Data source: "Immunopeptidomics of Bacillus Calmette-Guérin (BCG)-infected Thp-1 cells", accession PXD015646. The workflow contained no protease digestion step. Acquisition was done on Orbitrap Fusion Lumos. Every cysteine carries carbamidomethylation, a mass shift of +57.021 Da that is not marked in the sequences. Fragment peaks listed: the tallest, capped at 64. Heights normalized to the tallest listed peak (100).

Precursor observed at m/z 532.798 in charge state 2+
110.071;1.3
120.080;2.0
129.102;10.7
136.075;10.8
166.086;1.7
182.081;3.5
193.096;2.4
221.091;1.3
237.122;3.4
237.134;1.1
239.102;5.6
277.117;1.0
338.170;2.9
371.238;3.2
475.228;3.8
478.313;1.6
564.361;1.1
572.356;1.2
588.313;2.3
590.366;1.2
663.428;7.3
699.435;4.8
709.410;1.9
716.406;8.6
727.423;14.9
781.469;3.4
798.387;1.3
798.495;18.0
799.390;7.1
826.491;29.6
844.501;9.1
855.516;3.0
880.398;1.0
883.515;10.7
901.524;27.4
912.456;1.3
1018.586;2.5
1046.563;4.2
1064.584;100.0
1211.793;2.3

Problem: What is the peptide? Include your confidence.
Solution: YGKKLHVGY 99%

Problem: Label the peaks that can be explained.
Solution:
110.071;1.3 H immonium
120.080;2.0 ?
129.102;10.7 ?
136.075;10.8 Y immonium
166.086;1.7 ?
182.081;3.5 y1
193.096;2.4 a2
221.091;1.3 b2
237.122;3.4 ?
237.134;1.1 internal HV
239.102;5.6 y2
277.117;1.0 ?
338.170;2.9 y3
371.238;3.2 ?
475.228;3.8 y4
478.313;1.6 internal KLHV
564.361;1.1 ?
572.356;1.2 b5-H2O
588.313;2.3 y5
590.366;1.2 b5
663.428;7.3 ?
699.435;4.8 ?
709.410;1.9 b6-H2O
716.406;8.6 y6
727.423;14.9 b6
781.469;3.4 ?
798.387;1.3 ?
798.495;18.0 a7
799.390;7.1 ?
826.491;29.6 b7
844.501;9.1 y7
855.516;3.0 a8
880.398;1.0 ?
883.515;10.7 b8
901.524;27.4 y8
912.456;1.3 ?
1018.586;2.5 ?
1046.563;4.2 ?
1064.584;100.0 p
1211.793;2.3 ?